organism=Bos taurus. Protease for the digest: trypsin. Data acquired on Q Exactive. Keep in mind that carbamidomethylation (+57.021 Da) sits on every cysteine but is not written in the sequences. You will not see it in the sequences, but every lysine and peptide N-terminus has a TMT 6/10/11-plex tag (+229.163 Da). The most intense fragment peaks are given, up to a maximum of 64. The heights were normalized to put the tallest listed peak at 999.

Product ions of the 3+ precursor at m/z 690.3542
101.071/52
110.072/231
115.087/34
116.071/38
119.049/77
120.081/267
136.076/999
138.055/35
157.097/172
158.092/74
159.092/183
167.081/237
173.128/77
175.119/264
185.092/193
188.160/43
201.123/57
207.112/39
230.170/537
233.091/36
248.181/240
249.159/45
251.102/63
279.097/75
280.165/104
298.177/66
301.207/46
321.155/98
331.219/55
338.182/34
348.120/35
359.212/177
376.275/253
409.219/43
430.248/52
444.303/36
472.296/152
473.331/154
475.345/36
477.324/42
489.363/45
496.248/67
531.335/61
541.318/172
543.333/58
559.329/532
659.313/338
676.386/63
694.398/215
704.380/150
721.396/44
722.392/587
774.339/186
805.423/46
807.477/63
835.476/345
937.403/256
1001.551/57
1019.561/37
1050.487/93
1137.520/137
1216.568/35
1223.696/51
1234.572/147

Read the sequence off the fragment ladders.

A precursor at m/z 690.3542 with charge 3+ means a neutral mass of 2068.041 Da.

Here is the y series, read from the C-terminus and starting from water plus a proton (19.018):
y1 175.119: +156.101 = R
y2 338.182: +163.063 = Y
y3 409.219: +71.037 = A
y4 496.248: +87.029 = S
y5 659.313: +163.065 = Y
y6 774.339: +115.026 = D
y7 937.403: +163.064 = Y
y8 1050.487: +113.084 = L/I
y9 1137.520: +87.033 = S
y10 1234.572: +97.052 = P
From the final y ion to the full peptide (MH+): 834.48 = a gap, not read here

Starting from a proton (1.007), the b series reads from the N-terminus:
b1 359.212: +358.205 = E with the terminal +229.16
b2 472.296: +113.084 = L/I
b3 559.329: +87.033 = S
b4 722.392: +163.063 = Y
b5 835.476: +113.084 = L/I
b7 1019.561: +184.085 = a gap that fits P + S (order open)

Calculated mass 2068.036 Da; matched peptide ELSYLPSLYDYSAYR. The mass differences alone cannot distinguish L from I.

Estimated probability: 0.99
Assignments: 136.076 imm Y; 722.392 b4; 230.170 intact tag; 559.329 b3; 835.476 b5; 659.313 y5; 175.119 y1; 937.403 y7; 167.081 int. PS-18; 694.398 a4; 185.092 int. PS; 774.339 y6; 359.212 b1; 157.097 int. PS-28; 541.318 b3-18; 472.296 b2; 704.380 b4-18; 1234.572 y10; 1137.520 y9; 280.165 int. LPS-18; 321.155 y2-17; 1050.487 y8; 173.128 int. LS-28; 279.097 int. YD; 158.092 y1-17; 496.248 y4; 298.177 int. LPS; 807.477 a5; 251.102 int. SY; 531.335 a3; 1001.551 b7-18; 201.123 int. LS; 331.219 a1; 409.219 y3; 1019.561 b7; 233.091 int. SY-18; 444.303 a2; 1216.568 y10-18; 338.182 y2